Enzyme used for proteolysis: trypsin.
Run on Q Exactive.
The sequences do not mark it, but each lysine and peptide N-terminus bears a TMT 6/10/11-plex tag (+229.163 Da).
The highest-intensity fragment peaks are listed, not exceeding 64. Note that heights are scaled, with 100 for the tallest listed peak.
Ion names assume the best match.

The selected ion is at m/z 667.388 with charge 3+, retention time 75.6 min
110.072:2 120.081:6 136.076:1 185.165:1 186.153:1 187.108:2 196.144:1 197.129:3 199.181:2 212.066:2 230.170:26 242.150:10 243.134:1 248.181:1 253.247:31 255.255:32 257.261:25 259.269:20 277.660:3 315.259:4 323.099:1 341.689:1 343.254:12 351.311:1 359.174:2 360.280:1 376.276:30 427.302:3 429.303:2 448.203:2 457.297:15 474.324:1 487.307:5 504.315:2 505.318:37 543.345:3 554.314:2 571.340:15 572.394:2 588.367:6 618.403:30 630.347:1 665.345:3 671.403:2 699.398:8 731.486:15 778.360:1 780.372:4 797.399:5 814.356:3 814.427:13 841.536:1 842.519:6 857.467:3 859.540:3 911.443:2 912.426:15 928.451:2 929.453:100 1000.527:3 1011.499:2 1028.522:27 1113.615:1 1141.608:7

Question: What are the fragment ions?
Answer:
376.276: y1
505.318: y2
618.403: y3
731.486: y4
859.540: y5
343.254: b1
457.297: b2
571.340: b3
699.398: b4
814.427: b5
929.453: b6
1028.522: b7
1141.608: b8
487.307: y2-H2O
841.536: y5-H2O
842.519: y5-NH3
554.314: b3-NH3
797.399: b5-NH3
911.443: b6-H2O
912.426: b6-NH3
1011.499: b7-NH3
315.259: a1
429.303: a2
543.345: a3
671.403: a4
1000.527: a7
1113.615: a8
242.150: int. LQ
243.134: int. LE
230.170: cleaved tag

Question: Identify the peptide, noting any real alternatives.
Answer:
* LNNQDDVLQLLEK (99%)